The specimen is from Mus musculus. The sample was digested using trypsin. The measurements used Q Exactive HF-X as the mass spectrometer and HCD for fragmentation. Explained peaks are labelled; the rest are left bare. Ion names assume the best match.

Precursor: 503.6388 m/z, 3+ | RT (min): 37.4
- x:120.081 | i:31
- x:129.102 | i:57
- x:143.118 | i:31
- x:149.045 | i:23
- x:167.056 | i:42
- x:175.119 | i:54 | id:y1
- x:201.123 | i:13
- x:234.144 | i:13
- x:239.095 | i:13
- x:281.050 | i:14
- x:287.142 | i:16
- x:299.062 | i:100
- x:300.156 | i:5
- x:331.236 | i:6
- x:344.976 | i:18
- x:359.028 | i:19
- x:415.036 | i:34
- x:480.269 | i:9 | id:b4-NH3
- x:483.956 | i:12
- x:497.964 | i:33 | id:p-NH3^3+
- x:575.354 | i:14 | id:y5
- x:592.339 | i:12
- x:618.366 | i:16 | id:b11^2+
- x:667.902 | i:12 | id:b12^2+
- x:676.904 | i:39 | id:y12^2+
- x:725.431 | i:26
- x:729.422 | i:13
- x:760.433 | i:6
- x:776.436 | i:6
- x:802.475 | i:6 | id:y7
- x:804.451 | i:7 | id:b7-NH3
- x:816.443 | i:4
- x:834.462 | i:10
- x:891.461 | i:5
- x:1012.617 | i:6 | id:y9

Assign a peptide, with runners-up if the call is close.
RPSRPINITSLVR
Assignment confidence: secure, 99%
Other candidates: -

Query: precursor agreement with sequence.
Computed m/z 503.6388, giving -0.1 ppm error.

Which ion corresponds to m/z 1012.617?
m/z 1012.617, ion y9, the last 9 residues (PINITSLVR), charge 1+.